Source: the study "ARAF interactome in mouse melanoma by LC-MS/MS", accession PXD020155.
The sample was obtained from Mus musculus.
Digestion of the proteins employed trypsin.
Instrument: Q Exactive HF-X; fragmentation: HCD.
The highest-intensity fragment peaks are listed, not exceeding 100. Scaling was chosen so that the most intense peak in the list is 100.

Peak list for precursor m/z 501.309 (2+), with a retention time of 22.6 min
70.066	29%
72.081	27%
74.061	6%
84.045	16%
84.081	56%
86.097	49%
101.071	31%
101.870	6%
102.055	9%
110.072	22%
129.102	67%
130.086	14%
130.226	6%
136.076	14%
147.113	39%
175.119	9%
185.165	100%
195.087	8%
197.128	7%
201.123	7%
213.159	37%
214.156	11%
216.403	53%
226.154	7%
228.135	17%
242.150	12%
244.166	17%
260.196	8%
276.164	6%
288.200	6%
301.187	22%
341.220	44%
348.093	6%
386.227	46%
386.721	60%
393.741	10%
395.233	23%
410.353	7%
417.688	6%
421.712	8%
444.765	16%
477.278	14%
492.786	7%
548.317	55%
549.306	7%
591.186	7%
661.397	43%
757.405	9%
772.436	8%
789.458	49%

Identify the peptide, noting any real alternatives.
* LVQIASRSK (near certain)

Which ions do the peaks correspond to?
a2+ 185.165
y1-H2O+ 129.102
y7-NH3++ 386.721
Imm-K-NH3 84.081
y5+ 548.317
y7+ 789.458
Imm-L/I 86.097
y7-H2O++ 386.227
b3+ 341.220
y6+ 661.397
y1+ 147.113
b2+ 213.159
Imm-Q 101.071
Imm-V 72.081
y7++ 395.233
int(VQ) 228.135
Imm-Q-NH3 84.045
y8++ 444.765
y1-NH3+ 130.086
y4+ 477.278
int(QI) 242.150
int(QI-CO) 214.156
y7-NH3+ 772.436
parent-NH3++ 492.786

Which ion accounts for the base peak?
What appears at m/z 185.165 is a2+, namely the first 2 residues (LV), charge 1+, minus CO.

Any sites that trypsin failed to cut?
1: after R7.